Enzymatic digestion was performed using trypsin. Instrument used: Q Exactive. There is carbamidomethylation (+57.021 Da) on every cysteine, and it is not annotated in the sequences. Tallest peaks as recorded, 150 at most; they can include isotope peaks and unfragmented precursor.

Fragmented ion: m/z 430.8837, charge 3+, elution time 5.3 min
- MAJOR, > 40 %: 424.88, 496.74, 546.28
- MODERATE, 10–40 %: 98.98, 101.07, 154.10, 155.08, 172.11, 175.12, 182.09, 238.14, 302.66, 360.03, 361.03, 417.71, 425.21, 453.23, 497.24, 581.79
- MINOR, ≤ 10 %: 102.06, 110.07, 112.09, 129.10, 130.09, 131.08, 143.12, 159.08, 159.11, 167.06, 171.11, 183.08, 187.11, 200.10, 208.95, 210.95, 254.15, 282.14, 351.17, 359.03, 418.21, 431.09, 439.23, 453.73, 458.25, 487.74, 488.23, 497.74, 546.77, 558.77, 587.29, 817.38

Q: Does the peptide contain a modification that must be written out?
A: No, nothing to report.

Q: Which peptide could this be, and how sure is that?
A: QAVSATEEGSRR, probability 99%

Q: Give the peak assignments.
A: 496.74 = y9++, 424.88 = prec-H2O+++, 546.28 = y10++, 453.23 = y8++, 417.71 = y7++, 497.24 = y9++ isotope, 182.09 = b2-H2O+, 175.12 = y1+, 425.21 = prec-H2O+++ isotope, 302.66 = y5++, 172.11 = a2+, 581.79 = y11++, 101.07 = a1+, 238.14 = y4++, 546.77 = y10++ isotope, 487.74 = y9-H2O++, 159.08 = internal SA, 112.09 = imm. R-NH3, 587.29 = y5-NH3+, 187.11 = internal VS, 497.74 = y9++ 2nd isotope, 102.06 = imm. E, 131.08 = internal SA-CO, 488.23 = y9-NH3++, 159.11 = internal VS-CO, 453.73 = y8++ isotope, 458.25 = y4-NH3+, 200.10 = b2+, 817.38 = y7-NH3+, 143.12 = internal AV-CO, 418.21 = y7++ isotope, 558.77 = b11++, 282.14 = b3-NH3+, 439.23 = b5-H2O+, 171.11 = internal AV, 183.08 = b2-NH3+

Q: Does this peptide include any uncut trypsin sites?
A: No cut occurred after R11, so the count is 1.

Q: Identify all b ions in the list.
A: b2 and b11.

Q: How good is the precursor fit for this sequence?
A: Referenced to the computed m/z of 430.8847, the error is -2.4 ppm.

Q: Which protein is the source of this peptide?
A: Methyl accepting chemotaxis protein (mcp, Q1D8X3), residues 437 to 448.